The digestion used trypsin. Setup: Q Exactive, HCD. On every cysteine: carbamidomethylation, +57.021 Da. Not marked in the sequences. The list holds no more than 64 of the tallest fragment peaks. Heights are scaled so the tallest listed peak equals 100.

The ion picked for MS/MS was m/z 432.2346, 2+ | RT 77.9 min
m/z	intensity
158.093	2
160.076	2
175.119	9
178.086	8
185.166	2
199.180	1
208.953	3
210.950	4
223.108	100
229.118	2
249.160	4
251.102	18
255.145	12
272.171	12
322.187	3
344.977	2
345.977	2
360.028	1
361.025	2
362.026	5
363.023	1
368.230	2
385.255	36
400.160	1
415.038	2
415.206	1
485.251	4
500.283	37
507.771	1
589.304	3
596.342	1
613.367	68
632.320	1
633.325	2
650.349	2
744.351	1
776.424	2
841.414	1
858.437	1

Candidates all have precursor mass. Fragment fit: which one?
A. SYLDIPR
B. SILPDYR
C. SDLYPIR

A (SYLDIPR). b and y ions with a match: 7 for A, 2 for B and 3 for C.

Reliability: confident, 99%
Annotation:
m/z 158.093: y1-NH3
m/z 175.119: y1
m/z 223.108: a2
m/z 229.118: int LD
m/z 251.102: b2
m/z 255.145: y2-NH3
m/z 272.171: y2
m/z 368.230: y3-NH3
m/z 385.255: y3
m/z 500.283: y4
m/z 596.342: y5-NH3
m/z 613.367: y5
m/z 776.424: y6